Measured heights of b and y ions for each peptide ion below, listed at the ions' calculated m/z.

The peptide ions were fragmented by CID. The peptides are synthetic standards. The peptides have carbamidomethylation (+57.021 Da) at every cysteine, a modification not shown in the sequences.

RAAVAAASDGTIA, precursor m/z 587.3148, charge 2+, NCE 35
203.139 <9> "y2"
228.146 <1> "b2"
299.183 <2> "b3"
304.187 <1> "y3"
306.185 <1> "b7(2+)"
349.701 <1> "b8(2+)"
361.208 <2> "y4"
398.251 <8> "b4"
407.214 <1> "b9(2+)"
435.725 <2> "b10(2+)"
469.288 <7> "b5"
476.235 <5> "y5"
486.249 <43> "b11(2+)"
540.325 <15> "b6"
542.791 <100> "b12(2+)"
563.267 <15> "y6"
611.362 <22> "b7"
634.304 <9> "y7"
698.394 <9> "b8"
705.341 <5> "y8"
776.378 <6> "y9"
813.421 <6> "b9"
870.443 <3> "b10"
875.447 <1> "y10"
946.484 <1> "y11"
971.490 <53> "b11"
1017.521 <1> "y12"
1084.575 <1> "b12"

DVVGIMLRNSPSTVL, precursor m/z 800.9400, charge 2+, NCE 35
231.170 <1> "y2"
314.171 <3> "b3"
332.218 <2> "y3"
371.193 <6> "b4"
419.250 <1> "y4"
437.243 <3> "y8(2+)"
484.277 <12> "b5"
516.303 <50> "y5"
543.292 <3> "b10(2+)"
559.305 <1> "y10(2+)"
591.819 <6> "b11(2+)"
603.335 <6> "y6"
615.317 <9> "b6"
635.335 <7> "b12(2+)"
644.358 <7> "y12(2+)"
685.858 <31> "b13(2+)"
693.892 <13> "y13(2+)"
717.378 <84> "y7"
728.401 <28> "b7"
735.393 <42> "b14(2+)"
743.427 <9> "y14(2+)"
873.479 <20> "y8"
884.502 <23> "b8"
986.563 <16> "y9"
998.545 <11> "b9"
1085.577 <100> "b10"
1117.603 <21> "y10"
1182.630 <1> "b11"
1230.688 <1> "y11"
1269.662 <6> "b12"
1287.709 <5> "y12"
1370.710 <6> "b13"
1386.777 <1> "y13"
1469.778 <1> "b14"

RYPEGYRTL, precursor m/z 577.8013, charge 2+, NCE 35
233.150 <14> "y2"
273.637 <1> "b4(2+)"
302.148 <1> "b5(2+)"
320.172 <22> "b2"
369.693 <1> "y6(2+)"
383.680 <1> "b6(2+)"
389.251 <2> "y3"
417.224 <3> "b3"
418.219 <11> "y7(2+)"
461.730 <100> "b7(2+)"
499.751 <11> "y8(2+)"
512.254 <51> "b8(2+)"
546.267 <75> "b4"
552.314 <3> "y4"
603.289 <12> "b5"
609.336 <75> "y5"
738.378 <11> "y6"
766.352 <26> "b6"
835.431 <72> "y7"
922.453 <1> "b7"
998.494 <45> "y8"

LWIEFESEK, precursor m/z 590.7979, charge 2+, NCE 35
276.155 <1> "y2"
300.171 <43> "b2"
320.153 <1> "y5(2+)"
363.187 <5> "y3"
413.255 <6> "b3"
441.216 <1> "y7(2+)"
492.230 <3> "y4"
534.256 <5> "y8(2+)"
542.297 <6> "b4"
639.298 <10> "y5"
689.366 <2> "b5"
768.341 <29> "y6"
818.408 <3> "b6"
881.425 <100> "y7"
905.440 <1> "b7"
1034.483 <2> "b8"
1067.504 <3> "y8"